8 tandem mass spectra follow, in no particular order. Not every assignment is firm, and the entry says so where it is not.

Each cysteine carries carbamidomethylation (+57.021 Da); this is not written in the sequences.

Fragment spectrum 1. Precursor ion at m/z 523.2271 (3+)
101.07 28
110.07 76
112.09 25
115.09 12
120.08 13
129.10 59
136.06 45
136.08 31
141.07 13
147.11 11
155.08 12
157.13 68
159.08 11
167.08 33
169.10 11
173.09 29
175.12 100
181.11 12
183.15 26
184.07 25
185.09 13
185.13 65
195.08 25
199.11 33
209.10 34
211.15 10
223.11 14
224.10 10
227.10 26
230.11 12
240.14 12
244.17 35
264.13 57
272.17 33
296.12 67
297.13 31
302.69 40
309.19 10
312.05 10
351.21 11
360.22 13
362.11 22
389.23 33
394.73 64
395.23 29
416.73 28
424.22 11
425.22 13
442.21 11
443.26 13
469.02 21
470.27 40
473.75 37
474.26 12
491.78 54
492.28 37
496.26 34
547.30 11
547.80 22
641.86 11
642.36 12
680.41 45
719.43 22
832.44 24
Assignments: -
Best match: no reliable match

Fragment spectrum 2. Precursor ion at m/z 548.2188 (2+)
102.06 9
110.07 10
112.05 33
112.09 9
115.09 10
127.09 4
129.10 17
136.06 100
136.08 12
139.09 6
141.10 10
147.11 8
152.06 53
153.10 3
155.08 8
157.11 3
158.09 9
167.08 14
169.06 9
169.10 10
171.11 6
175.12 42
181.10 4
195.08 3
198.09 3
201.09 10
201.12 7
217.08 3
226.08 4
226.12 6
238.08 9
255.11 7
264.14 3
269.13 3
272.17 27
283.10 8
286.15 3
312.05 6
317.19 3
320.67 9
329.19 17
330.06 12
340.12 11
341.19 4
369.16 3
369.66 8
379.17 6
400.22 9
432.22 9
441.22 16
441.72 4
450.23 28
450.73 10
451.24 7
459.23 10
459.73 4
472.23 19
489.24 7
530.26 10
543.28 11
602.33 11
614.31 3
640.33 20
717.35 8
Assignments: -
Best match: unidentified

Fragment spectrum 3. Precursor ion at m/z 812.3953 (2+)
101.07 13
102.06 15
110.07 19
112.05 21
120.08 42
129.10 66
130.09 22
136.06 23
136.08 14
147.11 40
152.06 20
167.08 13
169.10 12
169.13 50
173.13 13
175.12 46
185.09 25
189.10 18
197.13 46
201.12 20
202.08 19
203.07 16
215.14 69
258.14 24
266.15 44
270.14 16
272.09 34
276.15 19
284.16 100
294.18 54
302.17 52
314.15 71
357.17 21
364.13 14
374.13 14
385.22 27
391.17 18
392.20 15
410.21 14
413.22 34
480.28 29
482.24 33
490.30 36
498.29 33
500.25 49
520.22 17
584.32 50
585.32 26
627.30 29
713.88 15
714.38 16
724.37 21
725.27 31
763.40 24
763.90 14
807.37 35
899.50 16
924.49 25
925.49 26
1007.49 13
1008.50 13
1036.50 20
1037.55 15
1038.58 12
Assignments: -
Best match: no confident match

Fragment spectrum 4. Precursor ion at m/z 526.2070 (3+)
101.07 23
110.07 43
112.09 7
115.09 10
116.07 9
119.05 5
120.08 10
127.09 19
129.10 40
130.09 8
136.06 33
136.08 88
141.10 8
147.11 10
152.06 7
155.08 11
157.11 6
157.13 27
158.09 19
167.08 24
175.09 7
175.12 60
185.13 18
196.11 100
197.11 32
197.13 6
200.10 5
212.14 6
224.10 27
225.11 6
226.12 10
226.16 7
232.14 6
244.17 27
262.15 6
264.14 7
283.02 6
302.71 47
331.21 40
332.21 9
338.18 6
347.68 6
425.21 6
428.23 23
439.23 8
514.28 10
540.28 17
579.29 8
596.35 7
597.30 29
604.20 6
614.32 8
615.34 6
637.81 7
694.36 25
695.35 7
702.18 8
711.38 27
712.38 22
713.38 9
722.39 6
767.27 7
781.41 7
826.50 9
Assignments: -
Best match: no peptide assigned

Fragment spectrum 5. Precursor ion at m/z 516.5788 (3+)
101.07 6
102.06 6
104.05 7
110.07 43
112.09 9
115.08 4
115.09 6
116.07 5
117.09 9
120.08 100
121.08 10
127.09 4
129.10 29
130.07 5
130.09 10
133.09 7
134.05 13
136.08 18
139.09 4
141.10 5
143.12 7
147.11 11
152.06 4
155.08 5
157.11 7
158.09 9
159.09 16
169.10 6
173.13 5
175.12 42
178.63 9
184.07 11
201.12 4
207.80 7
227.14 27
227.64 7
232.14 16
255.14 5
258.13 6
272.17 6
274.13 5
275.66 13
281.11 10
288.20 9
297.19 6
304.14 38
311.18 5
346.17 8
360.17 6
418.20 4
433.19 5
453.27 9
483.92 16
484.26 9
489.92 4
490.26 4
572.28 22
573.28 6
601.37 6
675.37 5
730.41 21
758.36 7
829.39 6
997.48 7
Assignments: -
Best match: not identified

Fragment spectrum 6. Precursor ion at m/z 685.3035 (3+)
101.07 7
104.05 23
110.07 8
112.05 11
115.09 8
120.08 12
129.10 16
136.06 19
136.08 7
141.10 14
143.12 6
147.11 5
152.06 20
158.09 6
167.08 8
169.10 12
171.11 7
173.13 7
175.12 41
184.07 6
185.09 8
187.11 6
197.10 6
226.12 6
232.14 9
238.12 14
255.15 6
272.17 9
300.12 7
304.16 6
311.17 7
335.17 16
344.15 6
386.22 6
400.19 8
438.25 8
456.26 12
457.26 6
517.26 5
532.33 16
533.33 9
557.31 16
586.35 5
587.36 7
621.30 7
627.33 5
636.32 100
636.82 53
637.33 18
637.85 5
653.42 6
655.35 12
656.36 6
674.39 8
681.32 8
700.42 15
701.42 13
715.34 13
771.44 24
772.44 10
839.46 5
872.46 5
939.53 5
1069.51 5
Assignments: [(175.12, "y1"), (232.14, "y2"), (152.06, "y3^2+"), (587.36, "y5"), (636.82, "y10^2+"), (141.10, "b2^2+"), (158.09, "y1-NH3"), (839.46, "b8-H3PO4"), (110.07, "imm(H)"), (136.06, "imm(Y)")]
Best match: LS[Phospho]SASRVRSYVT[Phospho]M[Oxidation]HAGR [outside chance] or LSS[Phospho]ASRVRSYVT[Phospho]M[Oxidation]HAGR [outside chance] or LS[Phospho]SASRVRS[Phospho]YVTM[Oxidation]HAGR [outside chance] or LSS[Phospho]ASRVRS[Phospho]YVTM[Oxidation]HAGR [outside chance]

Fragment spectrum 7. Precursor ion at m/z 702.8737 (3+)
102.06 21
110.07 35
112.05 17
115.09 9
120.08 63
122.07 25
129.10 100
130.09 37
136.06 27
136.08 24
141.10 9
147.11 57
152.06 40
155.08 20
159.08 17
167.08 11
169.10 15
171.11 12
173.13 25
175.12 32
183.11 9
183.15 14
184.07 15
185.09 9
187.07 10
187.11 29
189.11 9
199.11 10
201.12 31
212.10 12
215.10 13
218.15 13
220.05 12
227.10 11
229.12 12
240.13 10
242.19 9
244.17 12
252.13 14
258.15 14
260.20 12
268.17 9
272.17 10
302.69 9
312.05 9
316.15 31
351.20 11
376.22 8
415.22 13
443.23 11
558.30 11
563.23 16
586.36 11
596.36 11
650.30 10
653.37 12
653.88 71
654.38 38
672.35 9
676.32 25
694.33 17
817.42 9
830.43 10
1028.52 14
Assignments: -
Best match: unidentified

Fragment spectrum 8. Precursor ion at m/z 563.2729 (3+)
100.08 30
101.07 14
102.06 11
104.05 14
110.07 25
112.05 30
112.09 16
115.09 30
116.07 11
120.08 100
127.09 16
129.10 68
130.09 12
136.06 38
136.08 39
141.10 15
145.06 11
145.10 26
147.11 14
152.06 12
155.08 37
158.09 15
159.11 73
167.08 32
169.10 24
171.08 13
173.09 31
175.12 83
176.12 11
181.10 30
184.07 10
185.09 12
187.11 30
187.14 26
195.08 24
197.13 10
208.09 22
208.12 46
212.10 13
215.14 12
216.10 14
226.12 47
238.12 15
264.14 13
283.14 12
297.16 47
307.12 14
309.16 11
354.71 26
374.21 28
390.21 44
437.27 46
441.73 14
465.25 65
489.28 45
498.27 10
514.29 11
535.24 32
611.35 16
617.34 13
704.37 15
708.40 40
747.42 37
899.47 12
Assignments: -
Best match: not identified

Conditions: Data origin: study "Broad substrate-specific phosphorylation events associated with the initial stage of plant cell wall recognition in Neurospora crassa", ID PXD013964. Material from Neurospora crassa was analysed. The data come from Q Exactive. Fragment masses are of low resolution, good to about 0.5 m/z.